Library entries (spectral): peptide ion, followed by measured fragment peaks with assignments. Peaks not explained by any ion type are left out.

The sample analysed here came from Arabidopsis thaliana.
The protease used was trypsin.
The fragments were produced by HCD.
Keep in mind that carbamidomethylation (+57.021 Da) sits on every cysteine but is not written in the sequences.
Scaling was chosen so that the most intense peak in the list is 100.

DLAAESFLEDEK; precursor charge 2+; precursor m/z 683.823
120.080,9% "imm. F"
129.102,18% "y1-H2O"
130.085,8% "y1-NH3"
143.081,5% "internal AA"
147.112,14% "y1"
201.088,7% "internal AE"
201.123,100% "a2"
229.118,52% "b2"
258.145,8% "y2-H2O"
276.157,11% "y2"
300.155,24% "b3"
391.186,16% "y3"
502.209,8% "y4-H2O"
520.222,12% "y4"
633.312,8% "y5"
780.384,15% "y6"
867.410,32% "y7"
996.451,18% "y8"
1067.483,24% "y9"
1138.528,19% "y10"
Assignment confidence: very high, 99%

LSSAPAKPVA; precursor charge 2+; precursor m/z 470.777
173.128,37% "a2"
183.113,21% "b2-H2O"
201.123,18% "b2"
240.133,7% "internal APA"
256.129,8% "internal SAP"
270.145,33% "b3-H2O"
286.176,47% "y3"
291.684,31% "y6²⁺"
297.192,100% "internal PAK"
368.228,8% "internal APAK"
414.271,20% "y4"
485.312,7% "y5"
493.315,12% "internal PAKPV"
582.360,35% "y6"
Assignment confidence: very high, 99%

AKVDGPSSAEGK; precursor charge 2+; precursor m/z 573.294
129.102,100% "y1-H2O"
130.086,12% "y1-NH3"
147.112,14% "y1"
200.139,24% "b2"
204.134,17% "y2"
299.207,9% "b3"
315.167,7% "y3-H2O"
333.178,10% "y3"
404.213,8% "y4"
491.250,7% "y5"
537.773,8% "y11²⁺"
675.327,8% "y7"
732.353,29% "y8"
847.379,39% "y9"
946.446,38% "y10"
Assignment confidence: very high, 99%

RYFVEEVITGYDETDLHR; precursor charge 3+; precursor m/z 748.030
175.118,23% "y1"
215.137,11% "internal IT"
425.261,21% "y3"
540.285,9% "y4"
566.308,14% "b4"
641.335,15% "y5"
695.357,21% "b5"
770.380,22% "y6"
796.403,15% "a6"
824.395,100% "b6"
885.408,43% "y7"
895.464,24% "a7"
923.461,76% "b7"
1008.550,21% "a8"
1036.545,16% "b8"
1048.466,23% "y8"
1105.486,70% "y9"
1189.504,10% "y10-NH3"
1194.611,13% "b10"
1206.540,58% "y10"
1319.620,9% "y11"
1320.617,10% "y11 M+1"
Assignment confidence: very high, 99%